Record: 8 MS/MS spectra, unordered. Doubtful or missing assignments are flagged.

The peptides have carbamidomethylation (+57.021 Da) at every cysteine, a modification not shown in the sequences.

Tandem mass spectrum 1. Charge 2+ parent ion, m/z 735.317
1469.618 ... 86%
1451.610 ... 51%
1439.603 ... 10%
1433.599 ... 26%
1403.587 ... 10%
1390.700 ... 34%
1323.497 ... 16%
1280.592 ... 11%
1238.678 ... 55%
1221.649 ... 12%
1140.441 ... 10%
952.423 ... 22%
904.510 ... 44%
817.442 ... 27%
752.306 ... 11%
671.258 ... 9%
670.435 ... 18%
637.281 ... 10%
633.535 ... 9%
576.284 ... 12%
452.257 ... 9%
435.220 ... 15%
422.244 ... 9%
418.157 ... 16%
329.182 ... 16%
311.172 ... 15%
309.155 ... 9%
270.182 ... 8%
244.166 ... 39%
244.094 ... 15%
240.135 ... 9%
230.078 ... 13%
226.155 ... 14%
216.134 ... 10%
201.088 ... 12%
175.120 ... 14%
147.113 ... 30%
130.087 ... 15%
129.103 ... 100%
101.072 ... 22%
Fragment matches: 147.113 is y1 +K | 244.166 is y2 +P | 576.284 is y5 +MNS | 671.258 is y12++ | 329.182 is b3 +KAE | 129.103 is y1-H2O | 130.087 is y1-NH3 | 226.155 is y2-H2O | 311.172 is b3-H2O
Top candidate: KAEPSEVDMNSPK, carrying a calcium ion in place of two protons (+37.947 Da) at an undetermined site
Certainty: 0.40
Not ruled out: -
Measured neutral mass: 1468.619 Da

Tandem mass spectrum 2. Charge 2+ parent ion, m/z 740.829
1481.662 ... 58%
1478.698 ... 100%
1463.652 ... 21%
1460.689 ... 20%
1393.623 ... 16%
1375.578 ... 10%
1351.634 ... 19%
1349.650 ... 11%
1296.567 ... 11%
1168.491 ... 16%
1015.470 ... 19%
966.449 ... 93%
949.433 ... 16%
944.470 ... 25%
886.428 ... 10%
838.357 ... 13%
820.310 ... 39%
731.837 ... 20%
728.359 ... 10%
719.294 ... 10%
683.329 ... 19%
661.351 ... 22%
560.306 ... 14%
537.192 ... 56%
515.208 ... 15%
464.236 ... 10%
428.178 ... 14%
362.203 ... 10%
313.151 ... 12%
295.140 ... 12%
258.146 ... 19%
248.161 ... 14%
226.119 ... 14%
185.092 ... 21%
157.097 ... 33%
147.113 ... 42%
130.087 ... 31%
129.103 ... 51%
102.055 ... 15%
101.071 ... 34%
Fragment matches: 147.113 is y1 +K | 248.161 is y2 +T | 362.203 is y3 +N | 560.306 is y5 +PT | 661.351 is y6 +T | 966.449 is y9 +PAD[Cation:Na] | 1296.567 is y12 +QSD | 1393.623 is y13 +P | 185.092 is b2 +SP | 313.151 is b3 +Q | 515.208 is b5 +SD | 820.310 is b8 +PAD[Cation:Na] | 129.103 is y1-H2O | 130.087 is y1-NH3 | 949.433 is y9-NH3 | 295.140 is b3-H2O | 157.097 is a2 | 226.119 is int(PQ) | 428.178 is int(PQSD) | 101.071 is imm. Q
Top candidate: SPQSDPADTPTNTK, carrying a sodium ion in place of a proton (+21.982 Da) at an undetermined site
Certainty: 0.90
Not ruled out: -
Measured neutral mass: 1479.643 Da

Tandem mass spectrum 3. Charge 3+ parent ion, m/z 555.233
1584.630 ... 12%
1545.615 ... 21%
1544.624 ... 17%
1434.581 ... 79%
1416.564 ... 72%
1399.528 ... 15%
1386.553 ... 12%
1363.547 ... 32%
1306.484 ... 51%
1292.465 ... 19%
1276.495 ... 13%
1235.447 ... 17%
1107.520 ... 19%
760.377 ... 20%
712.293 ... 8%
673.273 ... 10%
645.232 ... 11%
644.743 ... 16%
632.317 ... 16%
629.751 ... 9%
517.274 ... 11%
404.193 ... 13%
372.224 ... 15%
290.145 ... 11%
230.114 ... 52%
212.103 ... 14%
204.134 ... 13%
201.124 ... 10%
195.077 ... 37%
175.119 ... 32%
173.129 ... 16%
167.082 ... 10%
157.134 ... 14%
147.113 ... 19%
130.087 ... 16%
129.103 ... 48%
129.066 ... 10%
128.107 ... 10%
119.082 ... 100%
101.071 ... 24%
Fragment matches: 147.113 is y1 +K | 204.134 is y2 +G | 372.224 is y4 +PA | 1363.547 is y13 | 1434.581 is y14 +A | 230.114 is b2 +TQ | 1292.465 is b12 | 129.103 is y1-H2O | 130.087 is y1-NH3 | 629.751 is y12-H2O++ | 673.273 is y13-H2O++ | 1416.564 is y14-H2O | 1544.624 is y15-H2O | 1545.615 is y15-NH3 | 212.103 is b2-H2O | 129.066 is int(AG) | 101.071 is imm. Q
Top candidate: TQASSSFQDSSQPAGK with a calcium ion in place of two protons (+37.947 Da) (unlocalised)
Certainty: 0.40
Not ruled out: -
Measured neutral mass: 1662.677 Da

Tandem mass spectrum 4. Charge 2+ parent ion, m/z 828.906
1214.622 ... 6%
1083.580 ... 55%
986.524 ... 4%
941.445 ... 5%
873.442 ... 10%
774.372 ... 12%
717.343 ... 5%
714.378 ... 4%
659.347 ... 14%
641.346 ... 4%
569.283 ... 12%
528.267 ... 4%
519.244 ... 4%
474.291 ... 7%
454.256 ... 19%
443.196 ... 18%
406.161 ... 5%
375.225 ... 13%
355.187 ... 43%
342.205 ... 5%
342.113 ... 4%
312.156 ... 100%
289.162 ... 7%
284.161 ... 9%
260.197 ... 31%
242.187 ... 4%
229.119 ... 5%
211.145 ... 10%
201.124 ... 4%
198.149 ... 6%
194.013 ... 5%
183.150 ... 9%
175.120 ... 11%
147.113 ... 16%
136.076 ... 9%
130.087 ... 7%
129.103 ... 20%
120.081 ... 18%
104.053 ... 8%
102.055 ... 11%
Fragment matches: 175.120 is y1 +R | 659.347 is y5 | 774.372 is y6 +D | 873.442 is y7 +V | 986.524 is y8 +L | 1214.622 is y10 +LD | 443.196 is b5 | 641.346 is y5-H2O
Top candidate: ADAGQLDLVDQIDQR
Certainty: 0.75
Not ruled out: -
Measured neutral mass: 1655.797 Da

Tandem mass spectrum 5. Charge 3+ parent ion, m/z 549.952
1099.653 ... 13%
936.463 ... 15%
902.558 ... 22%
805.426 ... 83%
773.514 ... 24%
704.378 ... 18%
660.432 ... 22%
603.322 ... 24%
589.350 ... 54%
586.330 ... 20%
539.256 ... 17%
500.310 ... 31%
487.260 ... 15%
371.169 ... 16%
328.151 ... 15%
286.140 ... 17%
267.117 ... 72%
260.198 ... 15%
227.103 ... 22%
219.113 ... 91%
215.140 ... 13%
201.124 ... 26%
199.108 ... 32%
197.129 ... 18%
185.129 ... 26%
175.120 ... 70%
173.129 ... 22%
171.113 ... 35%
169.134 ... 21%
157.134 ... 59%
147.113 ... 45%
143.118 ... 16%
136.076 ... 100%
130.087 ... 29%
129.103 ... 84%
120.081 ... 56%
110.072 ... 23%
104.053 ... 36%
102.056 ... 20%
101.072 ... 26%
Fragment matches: nothing assigned
Top candidate: unknown
Measured neutral mass: 1646.834 Da

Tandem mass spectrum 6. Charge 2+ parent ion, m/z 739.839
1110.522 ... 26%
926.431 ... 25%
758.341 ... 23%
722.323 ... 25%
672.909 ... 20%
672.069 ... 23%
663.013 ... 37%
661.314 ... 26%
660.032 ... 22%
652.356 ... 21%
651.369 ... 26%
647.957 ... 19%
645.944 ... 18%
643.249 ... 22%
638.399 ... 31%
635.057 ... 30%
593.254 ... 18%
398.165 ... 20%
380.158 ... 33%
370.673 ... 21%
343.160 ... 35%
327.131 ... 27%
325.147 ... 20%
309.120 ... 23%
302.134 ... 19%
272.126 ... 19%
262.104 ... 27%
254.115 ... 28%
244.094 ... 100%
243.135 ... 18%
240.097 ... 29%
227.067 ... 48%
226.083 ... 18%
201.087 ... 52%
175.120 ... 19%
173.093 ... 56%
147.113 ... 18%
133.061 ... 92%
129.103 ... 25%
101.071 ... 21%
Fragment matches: 133.061 is y1 +N | 262.104 is y2 +E | 758.341 is b7 | 244.094 is y2-H2O | 240.097 is b2-NH3 | 327.131 is b3-NH3 | 398.165 is b4-NH3 | 926.431 is b9-H2O | 101.071 is a1 | 302.134 is int(TAE)
Top candidate: QQSAQSQVSTTAEN
Certainty: 0.60
Not ruled out: -
Measured neutral mass: 1477.663 Da

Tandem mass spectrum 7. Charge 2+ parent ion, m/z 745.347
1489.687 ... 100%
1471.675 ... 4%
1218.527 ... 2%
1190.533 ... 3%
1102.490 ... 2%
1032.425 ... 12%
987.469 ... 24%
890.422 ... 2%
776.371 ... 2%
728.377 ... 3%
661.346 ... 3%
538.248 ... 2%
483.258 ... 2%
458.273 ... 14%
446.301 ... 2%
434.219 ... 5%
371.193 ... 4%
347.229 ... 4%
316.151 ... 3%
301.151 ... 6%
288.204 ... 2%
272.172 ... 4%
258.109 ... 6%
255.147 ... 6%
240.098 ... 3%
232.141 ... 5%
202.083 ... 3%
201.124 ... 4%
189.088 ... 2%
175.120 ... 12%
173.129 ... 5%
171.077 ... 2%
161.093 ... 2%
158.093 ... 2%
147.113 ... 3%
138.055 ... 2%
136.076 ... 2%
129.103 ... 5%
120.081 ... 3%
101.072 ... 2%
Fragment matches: 175.120 is y1 +R | 272.172 is y2 +P | 458.273 is y4 +SV | 201.124 is b2 +SL | 1032.425 is b10 | 1218.527 is b12 +SV | 158.093 is y1-NH3 | 255.147 is y2-NH3 | 173.129 is a2 | 1190.533 is a12 | 1489.687 is prec | 101.072 is imm. Q
Top candidate: SLGPPQGEEDSVPR, carrying a sodium ion in place of a proton (+21.982 Da) at an undetermined site
Certainty: 0.40
Not ruled out: -
Measured neutral mass: 1488.679 Da

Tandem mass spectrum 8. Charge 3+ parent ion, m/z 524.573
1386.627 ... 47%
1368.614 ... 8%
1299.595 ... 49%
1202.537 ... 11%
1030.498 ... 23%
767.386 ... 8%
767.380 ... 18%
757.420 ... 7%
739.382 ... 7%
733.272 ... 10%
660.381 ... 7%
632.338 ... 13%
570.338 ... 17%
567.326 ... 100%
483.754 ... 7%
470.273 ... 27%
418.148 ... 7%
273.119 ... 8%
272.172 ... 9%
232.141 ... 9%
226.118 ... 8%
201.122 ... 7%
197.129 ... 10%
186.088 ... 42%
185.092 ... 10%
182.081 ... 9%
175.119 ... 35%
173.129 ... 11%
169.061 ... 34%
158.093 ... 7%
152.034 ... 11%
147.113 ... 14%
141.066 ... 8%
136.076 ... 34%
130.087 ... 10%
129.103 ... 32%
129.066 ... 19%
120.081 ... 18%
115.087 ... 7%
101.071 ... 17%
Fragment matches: 175.119 is y1 +R | 272.172 is y2 +P | 470.273 is y4 +PT | 567.326 is y5 +P | 1202.537 is y12 | 1299.595 is y13 +P | 1386.627 is y14 +S | 186.088 is b2 +GQ | 273.119 is b3 +S | 1368.614 is y14-H2O | 169.061 is b2-NH3 | 158.093 is a2 | 129.066 is int(AG) | 185.092 is int(SP) | 226.118 is int(PAG) | 101.071 is imm. Q
Top candidate: GQSPAGDGSPEPPTPR + a sodium ion in place of a proton (+21.982 Da) (site open)
Certainty: 0.40
Not ruled out: -
Measured neutral mass: 1570.697 Da

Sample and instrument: The analysed material came from Homo sapiens. The study maps chromatin-bound STAG1 (SA1) interaction partners in HCT116 cells with and without acute auxin-induced RAD21 (cohesin) degradation. SA1 immunoprecipitations from untreated, auxin-treated, control siRNA and SA1 siRNA cells, plus IgG mock pulldowns, were compared by label-free quantification in three biological replicates. Enzyme used for proteolysis: trypsin. The mass spectrometer used for acquisition was Q Exactive. Processing: isotope clusters collapsed and converted to charge 1; other peaks left as measured.